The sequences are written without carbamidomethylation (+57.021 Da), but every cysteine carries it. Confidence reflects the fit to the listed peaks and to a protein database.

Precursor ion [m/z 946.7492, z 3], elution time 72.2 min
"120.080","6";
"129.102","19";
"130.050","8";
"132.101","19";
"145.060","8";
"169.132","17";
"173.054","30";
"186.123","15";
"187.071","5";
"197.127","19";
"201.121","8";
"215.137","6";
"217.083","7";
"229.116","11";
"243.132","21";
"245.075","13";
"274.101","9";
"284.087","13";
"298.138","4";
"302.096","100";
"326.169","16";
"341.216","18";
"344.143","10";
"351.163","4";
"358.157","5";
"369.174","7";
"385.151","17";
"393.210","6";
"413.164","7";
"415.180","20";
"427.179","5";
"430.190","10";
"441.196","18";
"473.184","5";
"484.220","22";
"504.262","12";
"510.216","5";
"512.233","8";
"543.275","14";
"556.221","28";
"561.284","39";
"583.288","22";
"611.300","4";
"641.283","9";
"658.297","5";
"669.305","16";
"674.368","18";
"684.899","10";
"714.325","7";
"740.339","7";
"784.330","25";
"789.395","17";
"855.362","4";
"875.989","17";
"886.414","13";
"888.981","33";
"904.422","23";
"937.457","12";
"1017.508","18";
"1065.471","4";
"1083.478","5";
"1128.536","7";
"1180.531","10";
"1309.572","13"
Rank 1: DGELPVEDDIDLS[+79.9663]DVELDDLGKDEL
Chance of being right: 99%
Also possible: none close
PTMs: phosphorylation on S13; Elemental formula: C116H185N26O54P; Calculated monoisotopic mass: 2837.2267 Da; Bonds covered: 15 of 24; Protein: Protein disulfide-isomerase A6 (PDIA6, Q15084); Location: 416-440; Taxon: Homo sapiens; Observed mass: 2837.226 Da; Residues whose order the peaks leave open: D1-G2, D9-I10, D11-E16, K22-E24
Marked peaks:
"120.080","6" <n/a>;
"129.102","19" <n/a>;
"130.050","8" <n/a>;
"132.101","19" <y1>;
"145.060","8" <a2>;
"169.132","17" <internal-PV-28>;
"173.054","30" <b2>;
"186.123","15" <internal-GK>;
"187.071","5" <internal-GE>;
"197.127","19" <internal-PV>;
"201.121","8" <internal-VE-28>;
"215.137","6" <n/a>;
"217.083","7" <internal-ED-28>;
"229.116","11" <internal-VE>;
"243.132","21" <y2-18>;
"245.075","13" <internal-ED>;
"274.101","9" <a3>;
"284.087","13" <b3-18>;
"298.138","4" <n/a>;
"302.096","100" <b3>;
"326.169","16" <internal-PVE>;
"341.216","18" <n/a>;
"344.143","10" <internal-VED>;
"351.163","4" <n/a>;
"358.157","5" <y3-18>;
"369.174","7" <n/a>;
"385.151","17" <n/a>;
"393.210","6" <n/a>;
"413.164","7" <n/a>;
"415.180","20" <b4>;
"427.179","5" <n/a>;
"430.190","10" <internal-GKDE>;
"441.196","18" <internal-PVED>;
"473.184","5" <internal-EDDI>;
"484.220","22" <n/a>;
"504.262","12" <y4>;
"510.216","5" <n/a>;
"512.233","8" <b5>;
"543.275","14" <y5-18>;
"556.221","28" <internal-PVEDD>;
"561.284","39" <y5>;
"583.288","22" <n/a>;
"611.300","4" <b6>;
"641.283","9" <n/a>;
"658.297","5" <n/a>;
"669.305","16" <internal-PVEDDI>;
"674.368","18" <y6>;
"684.899","10" <n/a>;
"714.325","7" <n/a>;
"740.339","7" <b7>;
"784.330","25" <n/a>;
"789.395","17" <y7>;
"855.362","4" <b8>;
"875.989","17" <n/a>;
"886.414","13" <y8-18>;
"888.981","33" <n/a>;
"904.422","23" <y8>;
"937.457","12" <n/a>;
"1017.508","18" <y9>;
"1065.471","4" <b10-18>;
"1083.478","5" <b10>;
"1128.536","7" <y10-18>;
"1180.531","10" <n/a>;
"1309.572","13" <n/a>

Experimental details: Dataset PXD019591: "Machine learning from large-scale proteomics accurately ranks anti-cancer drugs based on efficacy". Sample source (organism): Homo sapiens. Sample details: material: cancer cell line. Digestion protease: trypsin. The spectra were recorded on Q Exactive Plus.